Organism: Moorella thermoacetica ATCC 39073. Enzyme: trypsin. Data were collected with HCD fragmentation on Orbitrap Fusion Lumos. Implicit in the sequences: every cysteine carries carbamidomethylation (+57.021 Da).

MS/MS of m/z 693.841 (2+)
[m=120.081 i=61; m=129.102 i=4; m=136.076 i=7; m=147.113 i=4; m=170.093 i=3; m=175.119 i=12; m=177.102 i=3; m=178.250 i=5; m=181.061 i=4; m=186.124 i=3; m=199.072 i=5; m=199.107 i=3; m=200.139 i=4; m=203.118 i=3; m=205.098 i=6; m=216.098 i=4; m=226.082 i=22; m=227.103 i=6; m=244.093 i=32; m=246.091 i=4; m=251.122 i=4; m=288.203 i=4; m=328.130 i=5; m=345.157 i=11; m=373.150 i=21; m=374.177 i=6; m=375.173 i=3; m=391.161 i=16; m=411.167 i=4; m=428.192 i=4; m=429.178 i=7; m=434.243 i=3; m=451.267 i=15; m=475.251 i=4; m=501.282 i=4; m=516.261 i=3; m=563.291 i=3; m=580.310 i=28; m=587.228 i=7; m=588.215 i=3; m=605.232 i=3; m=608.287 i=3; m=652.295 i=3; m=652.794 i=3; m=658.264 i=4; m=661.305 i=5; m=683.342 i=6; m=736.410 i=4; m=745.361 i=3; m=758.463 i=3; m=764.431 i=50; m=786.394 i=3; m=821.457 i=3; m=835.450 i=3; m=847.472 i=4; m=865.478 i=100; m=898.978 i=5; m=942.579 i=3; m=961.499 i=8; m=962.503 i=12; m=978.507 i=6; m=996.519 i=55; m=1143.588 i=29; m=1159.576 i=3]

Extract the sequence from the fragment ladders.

The precursor m/z of 693.841 at charge 2+ translates to a neutral mass of 1385.667 Da.

Start at 19.018 (water plus a proton) and follow the y series from the C-terminus:
y1 175.119: +156.101 = R
y2 288.203: +113.084 = L/I
y3 451.267: +163.064 = Y
y4 580.310: +129.043 = E
y6 764.431: +184.121 = a gap that could be A + L/I
y7 865.478: +101.047 = T
y8 996.519: +131.041 = M
y9 1143.588: +147.069 = F
MH+ minus the last y ion: 243.09 = a gap that could be D + Q, or E + N, or G + W

From the N-terminus, the b series, with one proton (1.007) as its origin:
b2 244.093: +243.086 = a gap that could be D + Q, or E + N, or G + W
b3 391.161: +147.068 = F

Sequence with mass gaps: (243.086 Da)FMT(184.121 Da)EYLR. L = Leu or Ile.

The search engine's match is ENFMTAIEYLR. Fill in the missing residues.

- EN: calculated 243.086, observed 243.086
- AI: calculated 184.121, observed 184.121
Calculated mass 1385.665 Da; observed 1385.667 Da.

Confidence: very high
Annotated peaks:
y7 865.478
F immonium 120.081
y8 996.519
y6 764.431
b2 244.093
y9 1143.588
y4 580.310
b2-H2O 226.082
b3-H2O 373.150
b3 391.161
y3 451.267
y1 175.119
Y immonium 136.076
y8-H2O 978.507
a2 216.098
y2 288.203
y7-H2O 847.472
y3-NH3 434.243